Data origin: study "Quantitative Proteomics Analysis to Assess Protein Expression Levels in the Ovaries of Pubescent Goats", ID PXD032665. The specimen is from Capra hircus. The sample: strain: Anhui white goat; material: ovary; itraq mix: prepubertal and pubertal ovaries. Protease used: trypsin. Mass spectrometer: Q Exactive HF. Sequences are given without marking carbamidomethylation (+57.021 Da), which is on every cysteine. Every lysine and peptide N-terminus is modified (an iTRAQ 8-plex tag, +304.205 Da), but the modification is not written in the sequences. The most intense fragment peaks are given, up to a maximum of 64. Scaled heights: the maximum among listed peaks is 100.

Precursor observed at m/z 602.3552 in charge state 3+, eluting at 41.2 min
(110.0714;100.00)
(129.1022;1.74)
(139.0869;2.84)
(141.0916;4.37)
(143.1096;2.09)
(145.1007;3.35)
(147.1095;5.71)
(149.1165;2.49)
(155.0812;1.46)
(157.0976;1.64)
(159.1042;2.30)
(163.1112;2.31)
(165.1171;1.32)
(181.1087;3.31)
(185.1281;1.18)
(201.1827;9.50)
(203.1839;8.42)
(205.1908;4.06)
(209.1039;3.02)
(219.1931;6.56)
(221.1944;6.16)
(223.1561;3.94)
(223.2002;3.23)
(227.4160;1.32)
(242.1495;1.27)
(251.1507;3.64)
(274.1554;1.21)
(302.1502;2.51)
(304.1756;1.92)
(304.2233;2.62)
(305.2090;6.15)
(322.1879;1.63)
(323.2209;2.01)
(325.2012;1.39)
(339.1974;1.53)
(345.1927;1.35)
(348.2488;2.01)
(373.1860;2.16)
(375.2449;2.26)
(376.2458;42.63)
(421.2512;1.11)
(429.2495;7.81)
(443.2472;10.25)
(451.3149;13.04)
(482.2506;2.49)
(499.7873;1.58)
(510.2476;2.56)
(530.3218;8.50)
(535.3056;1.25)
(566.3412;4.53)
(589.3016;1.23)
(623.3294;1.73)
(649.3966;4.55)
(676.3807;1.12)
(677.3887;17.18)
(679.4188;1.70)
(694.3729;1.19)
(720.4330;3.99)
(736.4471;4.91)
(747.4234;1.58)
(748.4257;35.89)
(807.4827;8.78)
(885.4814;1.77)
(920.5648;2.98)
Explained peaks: y1+ 451.3149; y2+ 566.3412; y3+ 679.4188; y4+ 736.4471; y5+ 807.4827; y6+ 920.5648; b1+ 376.2458; b3+ 530.3218; b4+ 677.3887; b5+ 748.4257; b6+ 885.4814; b6++ 443.2472; b7++ 499.7873; b8++ 535.3056; a1+ 348.2488; a4+ 649.3966; a5+ 720.4330; PG internal 155.0812; AH-CO internal 181.1087; LA internal 185.1281; AH internal 209.1039; HL-CO internal 223.1561; LAG internal 242.1495; HL internal 251.1507; PGF internal 302.1502; AHL internal 322.1879; PGFA internal 373.1860; PGFAHL internal 623.3294; Imm-H 110.0714; cleaved tag 305.2090
Interpretation: APGFAHLAGLDK (secure, 99%)
Theoretical neutral mass: 1804.0457 Da
Precursor mass error: -1.1 ppm
Explained intensity: 74%
Bonds covered: 10 of 11
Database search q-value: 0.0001
Order not shown by the fragments: P2-G3